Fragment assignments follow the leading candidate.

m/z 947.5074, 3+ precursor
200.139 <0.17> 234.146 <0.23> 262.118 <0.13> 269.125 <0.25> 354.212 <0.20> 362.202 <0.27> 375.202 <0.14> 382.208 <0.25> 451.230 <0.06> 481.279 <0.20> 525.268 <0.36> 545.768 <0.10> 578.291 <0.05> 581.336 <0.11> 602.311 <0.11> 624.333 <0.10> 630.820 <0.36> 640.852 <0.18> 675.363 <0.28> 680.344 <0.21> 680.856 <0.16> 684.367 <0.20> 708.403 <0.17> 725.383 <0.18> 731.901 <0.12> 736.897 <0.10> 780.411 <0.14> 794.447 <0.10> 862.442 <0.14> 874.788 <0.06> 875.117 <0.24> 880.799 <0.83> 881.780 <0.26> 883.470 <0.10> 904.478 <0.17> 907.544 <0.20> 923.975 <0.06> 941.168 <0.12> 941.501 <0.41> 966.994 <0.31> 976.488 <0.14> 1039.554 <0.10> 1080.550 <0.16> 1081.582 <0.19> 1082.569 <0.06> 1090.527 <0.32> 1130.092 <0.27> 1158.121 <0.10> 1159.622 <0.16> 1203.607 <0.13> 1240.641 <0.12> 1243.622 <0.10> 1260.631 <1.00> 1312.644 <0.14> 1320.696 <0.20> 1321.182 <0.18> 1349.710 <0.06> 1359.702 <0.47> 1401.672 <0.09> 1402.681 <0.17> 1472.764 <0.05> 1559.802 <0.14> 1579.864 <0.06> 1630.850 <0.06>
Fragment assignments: 234.146 y_2 +SK | 362.202 y_4 +GA | 525.268 y_5 +Y | 624.333 y_6 +V | 725.383 y_7 +T | 862.442 y_8 +H | 976.488 y_9 +N | 1090.527 y_10 +N | 545.768 y_10²⁺ | 1203.607 y_11 +L | 602.311 y_11²⁺ | 1260.631 y_12 +G | 630.820 y_12²⁺ | 1359.702 y_13 +V | 680.344 y_13²⁺ | 1472.764 y_14 +L | 736.897 y_14²⁺ | 1559.802 y_15 +S | 780.411 y_15²⁺ | 1630.850 y_16 +A | 966.994 y_19²⁺ +SSQ | 1080.550 y_21²⁺ +NI | 1130.092 y_22²⁺ +V | 382.208 b_4 | 1082.569 b_11 | 1243.622 y_12-NH3 | 451.230 b_5-H2O | 200.139 a_2 | 354.212 a_4 | 941.501 precursor-H2O³⁺
Proposed peptide: K[+27.9949]APGSIVNISSQASLVGLNNHTVYGASK [weak, 50%] / KAPGS[+27.9949]IVNISSQASLVGLNNHTVYGASK [very weak, 30%] / [+27.9949]-KAPGSIVNISSQASLVGLNNHTVYGASK [very weak, 10%]
The site of the modification is ambiguous.
Taxon: Psylliodes chrysocephalus
Precursor neutral mass: 2839.500 Da

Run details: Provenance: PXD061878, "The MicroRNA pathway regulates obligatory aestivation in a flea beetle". The sample analysed here came from Psylliodes chrysocephalus. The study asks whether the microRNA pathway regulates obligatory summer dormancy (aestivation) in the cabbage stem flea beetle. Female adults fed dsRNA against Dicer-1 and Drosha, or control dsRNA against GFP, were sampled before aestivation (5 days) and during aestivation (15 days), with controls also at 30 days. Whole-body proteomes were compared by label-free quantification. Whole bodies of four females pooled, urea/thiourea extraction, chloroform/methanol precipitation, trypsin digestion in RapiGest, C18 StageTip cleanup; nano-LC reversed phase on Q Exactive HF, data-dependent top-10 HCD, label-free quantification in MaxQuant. Sample details: material: whole body, adult females (pool of 4). The proteins had been digested by trypsin. MS/MS fragmentation: HCD.